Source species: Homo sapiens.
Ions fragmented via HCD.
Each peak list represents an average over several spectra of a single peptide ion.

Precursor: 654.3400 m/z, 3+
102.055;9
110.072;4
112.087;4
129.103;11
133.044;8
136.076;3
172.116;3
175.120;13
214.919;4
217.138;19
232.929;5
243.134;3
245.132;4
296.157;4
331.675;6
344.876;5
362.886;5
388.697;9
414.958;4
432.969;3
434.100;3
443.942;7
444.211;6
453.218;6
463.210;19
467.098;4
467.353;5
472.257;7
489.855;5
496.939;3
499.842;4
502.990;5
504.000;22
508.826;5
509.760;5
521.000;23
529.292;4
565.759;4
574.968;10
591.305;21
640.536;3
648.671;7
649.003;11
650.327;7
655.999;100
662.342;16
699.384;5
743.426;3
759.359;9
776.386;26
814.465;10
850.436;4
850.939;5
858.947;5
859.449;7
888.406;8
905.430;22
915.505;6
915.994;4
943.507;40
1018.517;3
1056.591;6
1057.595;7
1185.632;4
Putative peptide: MIQRLTAEIENAKC(+57.02)QR - 0.99
Mods: carbamidomethylation on C14 | Molecular formula: C80H141N27O26S2 | Calculated mass: 1959.9983 Da
Fragment ions: 175.120 is y1, 463.210 is y3, 591.305 is y4, 296.157 is y4²⁺, 662.342 is y5, 331.675 is y5²⁺, 776.386 is y6, 388.697 is y6²⁺, 905.430 is y7, 453.218 is y7²⁺, 1018.517 is y8, 509.760 is y8²⁺, 858.947 is y14²⁺, 245.132 is b2, 529.292 is b4, 743.426 is b6, 814.465 is b7, 943.507 is b8, 472.257 is b8²⁺, 1056.591 is b9, 1185.632 is b10, 759.359 is y6-NH3, 888.406 is y7-NH3, 444.211 is y7-H2O²⁺, 850.436 is y14-NH3²⁺, 217.138 is a2, 915.505 is a8, 648.671 is precursor-NH3³⁺, 243.134 is int EI, 102.055 is Imm-E, 112.087 is Imm-R-NH3, 133.044 is Imm-C(cam), 649.003 is precursor-NH3³⁺+i, 850.939 is y14-NH3²⁺+i, 859.449 is y14²⁺+i, 1057.595 is b9+i